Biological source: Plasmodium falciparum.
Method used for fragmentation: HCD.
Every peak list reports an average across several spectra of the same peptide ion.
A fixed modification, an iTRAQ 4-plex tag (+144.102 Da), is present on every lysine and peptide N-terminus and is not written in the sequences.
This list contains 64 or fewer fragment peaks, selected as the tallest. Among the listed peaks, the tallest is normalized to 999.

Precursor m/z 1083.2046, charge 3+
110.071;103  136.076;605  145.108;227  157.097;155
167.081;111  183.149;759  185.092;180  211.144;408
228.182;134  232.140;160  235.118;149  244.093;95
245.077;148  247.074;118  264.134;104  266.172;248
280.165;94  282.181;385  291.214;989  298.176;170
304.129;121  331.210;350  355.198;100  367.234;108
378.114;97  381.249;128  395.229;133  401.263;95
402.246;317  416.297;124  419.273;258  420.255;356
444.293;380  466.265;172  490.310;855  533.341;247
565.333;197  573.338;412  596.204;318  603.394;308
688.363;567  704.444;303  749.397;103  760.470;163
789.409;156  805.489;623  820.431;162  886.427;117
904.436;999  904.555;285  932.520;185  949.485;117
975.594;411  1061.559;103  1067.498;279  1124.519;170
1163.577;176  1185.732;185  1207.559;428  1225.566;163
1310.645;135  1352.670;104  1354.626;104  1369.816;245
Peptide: SVLEDTDYGTFMMDEPSPIAVTTIAQK [0.99]
Formula: C137[13C]6H227N31[15N]2O48S2
Calculated mass: 3246.5920 Da
Matched intensity: 81%
Cleavages seen: 20 of 26
Peak labels:
110.071;103[?]  136.076;605[imm(Y)]  145.108;227[intact tag]  157.097;155[internal PS-28]
167.081;111[internal PS-18]  183.149;759[internal PI-28]  185.092;180[internal PS]  211.144;408[internal PI]
228.182;134[?]  232.140;160[b1]  235.118;149[?]  244.093;95[?]
245.077;148[internal ED]  247.074;118[internal MD]  264.134;104[?]  266.172;248[?]
280.165;94[internal SPI-18]  282.181;385[internal PIA]  291.214;989[y1]  298.176;170[internal SPI]
304.129;121[?]  331.210;350[b2]  355.198;100[?]  367.234;108[?]
378.114;97[internal MMD]  381.249;128[internal PIAV]  395.229;133[internal PSPI]  401.263;95[y2-18]
402.246;317[y2-17]  416.297;124[a3]  419.273;258[y2]  420.255;356[?]
444.293;380[b3]  466.265;172[internal PSPIA]  490.310;855[y3]  533.341;247[?]
565.333;197[internal PSPIAV]  573.338;412[b4]  596.204;318[?]  603.394;308[y4]
688.363;567[b5]  704.444;303[y5]  749.397;103[?]  760.470;163[?]
789.409;156[b6]  805.489;623[y6]  820.431;162[?]  886.427;117[b7-18]
904.436;999[b7]  904.555;285[y7]  932.520;185[?]  949.485;117[?]
975.594;411[y8]  1061.559;103[?]  1067.498;279[b8]  1124.519;170[b9]
1163.577;176[y20-18^2]  1185.732;185[y10]  1207.559;428[b10-18]  1225.566;163[b10]
1310.645;135[?]  1352.670;104[?]  1354.626;104[b11-18]  1369.816;245[y12]